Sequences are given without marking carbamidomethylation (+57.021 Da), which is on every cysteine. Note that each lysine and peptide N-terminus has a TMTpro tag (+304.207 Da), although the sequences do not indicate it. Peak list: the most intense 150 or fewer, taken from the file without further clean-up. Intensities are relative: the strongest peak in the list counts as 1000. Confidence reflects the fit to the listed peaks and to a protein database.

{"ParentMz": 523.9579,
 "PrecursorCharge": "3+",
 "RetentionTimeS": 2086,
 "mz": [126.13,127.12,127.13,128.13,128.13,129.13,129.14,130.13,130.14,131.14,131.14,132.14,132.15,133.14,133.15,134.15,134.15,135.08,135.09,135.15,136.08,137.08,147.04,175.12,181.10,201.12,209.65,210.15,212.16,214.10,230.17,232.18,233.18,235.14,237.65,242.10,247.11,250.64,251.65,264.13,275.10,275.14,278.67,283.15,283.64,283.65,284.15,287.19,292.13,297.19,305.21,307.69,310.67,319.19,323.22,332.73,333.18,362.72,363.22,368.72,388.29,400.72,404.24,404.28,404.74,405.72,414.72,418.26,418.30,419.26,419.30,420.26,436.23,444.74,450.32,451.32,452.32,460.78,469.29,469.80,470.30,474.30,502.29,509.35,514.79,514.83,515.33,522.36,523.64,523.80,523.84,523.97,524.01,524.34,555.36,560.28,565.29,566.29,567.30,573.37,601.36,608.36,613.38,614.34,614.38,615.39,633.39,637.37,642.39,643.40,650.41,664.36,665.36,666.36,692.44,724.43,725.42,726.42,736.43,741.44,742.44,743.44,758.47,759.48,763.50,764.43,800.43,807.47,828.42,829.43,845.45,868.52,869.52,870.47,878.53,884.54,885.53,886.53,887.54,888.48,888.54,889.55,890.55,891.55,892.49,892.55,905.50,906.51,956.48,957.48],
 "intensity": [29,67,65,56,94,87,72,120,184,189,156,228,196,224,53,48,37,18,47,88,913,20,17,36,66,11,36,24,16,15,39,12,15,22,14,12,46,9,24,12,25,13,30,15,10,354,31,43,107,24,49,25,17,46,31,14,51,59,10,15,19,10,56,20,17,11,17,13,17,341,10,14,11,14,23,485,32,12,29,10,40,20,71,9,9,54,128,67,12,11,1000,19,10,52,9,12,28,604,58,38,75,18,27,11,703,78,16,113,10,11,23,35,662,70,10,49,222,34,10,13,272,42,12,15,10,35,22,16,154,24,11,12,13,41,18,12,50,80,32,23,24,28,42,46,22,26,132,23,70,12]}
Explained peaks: 451.32 (y1+), 614.38 (y2+), 307.69 (y2++), 742.44 (y3+), 905.50 (y4+), 419.26 (b1+), 566.29 (b2+), 665.36 (b3+), 828.42 (b4+), 956.48 (b5+), 724.43 (y3-H2O+), 725.42 (y3-NH3+), 888.48 (y4-NH3+), 444.74 (y4-NH3++), 502.29 (b2-CH4SO+), 601.36 (b3-CH4SO+), 764.43 (b4-CH4SO+), 637.37 (a3+), 800.43 (a4+), 264.13 (YQ-CO internal), 292.13 (YQ internal), 136.08 (imm(Y)), 305.21 (tag ion), 126.13 (reporter ion), 127.12 (reporter ion), 127.13 (reporter ion), 128.13 (reporter ion), 128.13 (reporter ion), 129.13 (reporter ion), 129.14 (reporter ion), 130.13 (reporter ion), 130.14 (reporter ion), 131.14 (reporter ion), 131.14 (reporter ion), 132.14 (reporter ion), 132.15 (reporter ion), 133.14 (reporter ion), 133.15 (reporter ion), 134.15 (reporter ion), 134.15 (reporter ion), 135.15 (reporter ion), 137.08 (imm(Y) iso1), 420.26 (b1+ iso1), 452.32 (y1+ iso1), 567.30 (b2+ iso1), 615.39 (y2+ iso1), 666.36 (b3+ iso1), 726.42 (y3-NH3+ iso1), 743.44 (y3+ iso1), 829.43 (b4+ iso1), 906.51 (y4+ iso1), 957.48 (b5+ iso1)
Leading candidate: NM(ox)VYQYK (high)
Modified residues: oxidation on M2; Chemical formula: C59[13C]14H114N12[15N]4O19S; Theoretical neutral mass: 1568.8518 Da; Intensity explained: 67%; Cleavages seen: 6 of 6; Protein match: Proteasome subunit beta type-5 (Psmb5, O55234); Measured neutral mass: 1568.852 Da; Cleavage: one end was not made by the enzyme; Stretches of unproven order: none

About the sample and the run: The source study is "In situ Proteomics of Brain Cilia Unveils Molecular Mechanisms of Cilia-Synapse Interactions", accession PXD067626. Sample: Mus musculus. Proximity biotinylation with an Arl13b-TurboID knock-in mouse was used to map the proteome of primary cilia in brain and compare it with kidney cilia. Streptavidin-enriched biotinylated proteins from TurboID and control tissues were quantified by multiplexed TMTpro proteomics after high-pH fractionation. The sample: extract: streptavidin-enriched biotinylated proteins; fraction: fraction 8. Cleavage enzyme: trypsin. Tandem mass spectra were obtained by HCD.